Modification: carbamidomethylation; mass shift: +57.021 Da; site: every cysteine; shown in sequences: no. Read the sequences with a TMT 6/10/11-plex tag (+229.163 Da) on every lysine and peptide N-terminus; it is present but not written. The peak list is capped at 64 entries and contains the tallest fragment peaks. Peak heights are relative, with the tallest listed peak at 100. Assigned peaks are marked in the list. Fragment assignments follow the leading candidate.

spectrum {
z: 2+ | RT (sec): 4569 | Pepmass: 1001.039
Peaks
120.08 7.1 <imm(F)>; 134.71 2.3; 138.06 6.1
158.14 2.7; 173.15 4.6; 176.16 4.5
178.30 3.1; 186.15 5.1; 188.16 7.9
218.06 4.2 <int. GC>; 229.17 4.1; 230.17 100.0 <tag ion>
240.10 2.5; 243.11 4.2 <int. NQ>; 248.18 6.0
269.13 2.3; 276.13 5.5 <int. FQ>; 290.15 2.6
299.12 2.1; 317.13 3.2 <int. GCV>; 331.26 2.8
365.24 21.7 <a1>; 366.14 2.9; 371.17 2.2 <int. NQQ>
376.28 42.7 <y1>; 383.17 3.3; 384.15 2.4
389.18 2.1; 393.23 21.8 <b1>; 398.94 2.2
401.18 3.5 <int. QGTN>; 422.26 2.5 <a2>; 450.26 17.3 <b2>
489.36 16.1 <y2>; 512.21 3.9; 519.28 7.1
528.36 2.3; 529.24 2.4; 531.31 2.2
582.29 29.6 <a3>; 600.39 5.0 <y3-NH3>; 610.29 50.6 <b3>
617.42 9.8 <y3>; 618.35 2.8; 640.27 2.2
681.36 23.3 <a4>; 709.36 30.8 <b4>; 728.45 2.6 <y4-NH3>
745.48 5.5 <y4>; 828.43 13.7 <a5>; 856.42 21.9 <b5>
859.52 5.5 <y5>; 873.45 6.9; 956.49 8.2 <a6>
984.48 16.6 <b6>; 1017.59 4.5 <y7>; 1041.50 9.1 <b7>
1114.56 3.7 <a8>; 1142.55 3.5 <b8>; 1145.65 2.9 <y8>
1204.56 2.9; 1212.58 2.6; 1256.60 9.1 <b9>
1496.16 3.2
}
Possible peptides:
  YGCVFQGTNQQIK (almost certain, 99%)
Elemental formula: C83[13C]8H143N21[15N]2O25S | Calculated monoisotopic mass: 2000.0555 Da | Matched intensity: 82% | Backbone bonds with an ion: 12 of 12 | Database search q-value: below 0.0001 | Organism: Mus musculus | Neutral mass: 2000.063 Da | Residues the ladder does not order: none

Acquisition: The sample originates from Mus musculus. Sample details: material: spinal cord, Triton X-100 insoluble fraction; extract: 0.5% Triton X-100 insoluble fraction. Proteins were digested with trypsin. Data were collected on Orbitrap Fusion Lumos.